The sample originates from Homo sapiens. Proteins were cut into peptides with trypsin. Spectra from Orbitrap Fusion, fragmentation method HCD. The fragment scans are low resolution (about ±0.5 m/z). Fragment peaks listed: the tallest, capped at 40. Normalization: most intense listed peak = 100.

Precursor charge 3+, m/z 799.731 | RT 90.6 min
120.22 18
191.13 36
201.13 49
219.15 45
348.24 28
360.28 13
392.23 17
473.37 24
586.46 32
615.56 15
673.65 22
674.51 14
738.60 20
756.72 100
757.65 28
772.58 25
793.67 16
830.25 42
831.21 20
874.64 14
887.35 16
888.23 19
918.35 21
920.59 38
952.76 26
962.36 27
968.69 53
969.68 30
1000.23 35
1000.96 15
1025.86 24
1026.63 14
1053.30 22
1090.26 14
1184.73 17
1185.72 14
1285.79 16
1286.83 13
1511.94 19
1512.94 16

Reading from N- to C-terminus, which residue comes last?
Lysine, i.e. K.

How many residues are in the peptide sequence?
20 amino acid residues.

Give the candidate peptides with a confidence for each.
FAEFEDFPETSEPVWILGRK (very high)

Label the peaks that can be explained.
y13(2+) (756.72); y8 (968.69); b2-H2O (201.13); b2 (219.15); y14(2+) (830.25); a2 (191.13); y5 (586.46); y8 M+1 (969.68); b3 (348.24); y6 (772.58); y17(2+) (1025.86); y4 (473.37); y13 (1511.94); immonium F (120.22); y10 (1184.73); y13 M+1 (1512.94); y15(2+) (887.35); y11 (1285.79); y10 M+1 (1185.72); y18(2+) (1090.26); y3 (360.28); y11 M+1 (1286.83)

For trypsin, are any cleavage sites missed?
Cleavage was missed after R19, for a total of 1.

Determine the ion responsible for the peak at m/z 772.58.
The ion at m/z 772.58 is y6, corresponding to the last 6 residues (WILGRK), charge 1+.

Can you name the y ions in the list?
y3, y4, y5, y6, y8, y10, y11, y13, y14, y15, y17 and y18.